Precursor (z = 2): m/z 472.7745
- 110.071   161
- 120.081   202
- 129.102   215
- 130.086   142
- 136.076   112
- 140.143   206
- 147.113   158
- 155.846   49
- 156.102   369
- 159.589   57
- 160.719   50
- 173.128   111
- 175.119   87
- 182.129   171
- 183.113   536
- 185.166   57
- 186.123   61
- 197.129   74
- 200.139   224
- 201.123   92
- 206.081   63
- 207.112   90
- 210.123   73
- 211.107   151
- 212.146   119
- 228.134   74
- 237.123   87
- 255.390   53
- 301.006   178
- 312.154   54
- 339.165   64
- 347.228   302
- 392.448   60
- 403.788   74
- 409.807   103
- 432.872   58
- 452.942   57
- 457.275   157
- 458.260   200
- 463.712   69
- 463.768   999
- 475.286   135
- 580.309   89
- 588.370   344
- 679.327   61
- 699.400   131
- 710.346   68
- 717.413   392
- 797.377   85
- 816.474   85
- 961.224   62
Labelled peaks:
y1	147.113
y2	347.228
y3	475.286
y4	588.370
y5	717.413
y6	816.474
b2	228.134
y1-H2O	129.102
y1-NH3	130.086
y3-H2O	457.275
y3-NH3	458.260
y5-H2O	699.400
b2-H2O	210.123
b2-NH3	211.107
b3-H2O	339.165
b5-H2O	580.309
a2	200.139
prec-H2O 2+	463.768
Best match: QVELQK[+72.0211]K
Match probability: 90%
Mods: lactylation on K6
Precursor mass error: +0.6 ppm
Matched intensity: 51%
Cleavages seen: 6 of 6
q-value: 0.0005
Neutral mass: 943.534 Da
Residues the ladder does not order: none

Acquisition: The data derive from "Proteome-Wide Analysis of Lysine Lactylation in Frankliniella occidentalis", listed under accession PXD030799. Sample: Frankliniella sp. BIOUG14947-G11. Recorded for this sample: material: whole insect; extract: anti-lactyllysine immunoaffinity enrichment. Proteolytic enzyme: trypsin. Note that the data were acquired on Q Exactive HF with HCD fragmentation.